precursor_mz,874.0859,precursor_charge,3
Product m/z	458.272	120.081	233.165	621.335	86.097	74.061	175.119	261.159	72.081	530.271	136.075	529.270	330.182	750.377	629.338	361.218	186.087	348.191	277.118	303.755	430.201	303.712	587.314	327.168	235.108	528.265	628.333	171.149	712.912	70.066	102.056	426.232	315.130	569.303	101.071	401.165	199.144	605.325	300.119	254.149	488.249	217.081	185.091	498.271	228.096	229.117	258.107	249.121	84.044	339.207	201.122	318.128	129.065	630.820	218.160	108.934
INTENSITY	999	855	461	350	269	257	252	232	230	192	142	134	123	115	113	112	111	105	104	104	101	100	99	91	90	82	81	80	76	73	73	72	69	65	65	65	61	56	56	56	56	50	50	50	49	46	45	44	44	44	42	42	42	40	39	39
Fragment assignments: y1 +R = 175.119, y3 +SV = 361.218, y4 +P = 458.272, y5 +Y = 621.335, y6 +E = 750.377, b2 +FL = 261.159, b3 +S = 348.191, b6 +ASV = 605.325, b3-18 = 330.182, b5-18 = 488.249, b6-18 = 587.314, a2 = 233.165, int. VV-28 = 171.149, int. PS = 185.091, int. GQ = 186.087, int. VV = 199.144, int. LS = 201.122, int. TD = 217.081, int. FE-28 = 249.121, int. QE = 258.107, int. FE = 277.118, int. TDT-18 = 300.119, int. EGQ = 315.130, int. TDT = 318.128, Imm-P = 70.066, Imm-V = 72.081, Imm-T = 74.061, Imm-E-18 = 84.044, Imm-L/I = 86.097, Imm-Q = 101.071, Imm-E = 102.056, Imm-F = 120.081, Imm-Y = 136.075
Potential peptides:
- FLSASVVATDTTTDFEGQEYPSVR [fairly high]
Modifications: none
Molecular formula: C115H174N28O42
Matched intensity: 76%
Protein: Large ribosomal subunit protein bL31B (rpmE2, A0A3F3HBW7)
Location: 23-46
Observed mass: 2619.236 Da
Residues the ladder does not order: F1-L2, A4-V6, V7-Q18, S22-V23

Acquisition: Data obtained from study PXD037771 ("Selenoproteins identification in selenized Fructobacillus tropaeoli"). Organism(s): Fructobacillus tropaeoli. Sample conditions: strain: CRL 2034; material: cell-free extract; medium: MRSf; time: 24 h growth; extract: size-exclusion chromatography selenium peak fraction, trypsin digest. Digestion: trypsin. Precursors were fragmented using HCD; instrument: Q Exactive HF.